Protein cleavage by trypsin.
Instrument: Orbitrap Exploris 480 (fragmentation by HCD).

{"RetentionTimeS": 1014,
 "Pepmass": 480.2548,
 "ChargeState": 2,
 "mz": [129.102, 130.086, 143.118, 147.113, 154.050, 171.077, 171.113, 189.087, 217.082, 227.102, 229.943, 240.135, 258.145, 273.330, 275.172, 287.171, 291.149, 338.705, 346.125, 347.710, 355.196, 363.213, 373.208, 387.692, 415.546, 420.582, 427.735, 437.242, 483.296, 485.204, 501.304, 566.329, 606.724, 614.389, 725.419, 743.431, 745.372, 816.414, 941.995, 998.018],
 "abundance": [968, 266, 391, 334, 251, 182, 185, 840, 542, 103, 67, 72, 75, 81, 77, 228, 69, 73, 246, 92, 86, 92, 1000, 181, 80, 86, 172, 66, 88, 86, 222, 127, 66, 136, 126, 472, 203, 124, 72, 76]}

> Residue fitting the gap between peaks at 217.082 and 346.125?
The residue mass of glutamate (E) is 129.043, which matches the gap of 129.043.

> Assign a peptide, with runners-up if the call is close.
SEELKPEK
Confidence: 99%

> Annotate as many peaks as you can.
129.102 = y1-H2O, 130.086 = y1-NH3, 147.113 = y1, 189.087 = a2, 217.082 = b2, 227.102 = internal PE, 258.145 = y2-H2O, 346.125 = b3, 355.196 = y3-H2O, 363.213 = y6-H2O 2+, 373.208 = y3, 427.735 = y7-H2O 2+, 483.296 = y4-H2O, 501.304 = y4, 614.389 = y5, 725.419 = y6-H2O, 743.431 = y6

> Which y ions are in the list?
y1, y3, y4, y5 and y6.

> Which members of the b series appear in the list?
b2 and b3.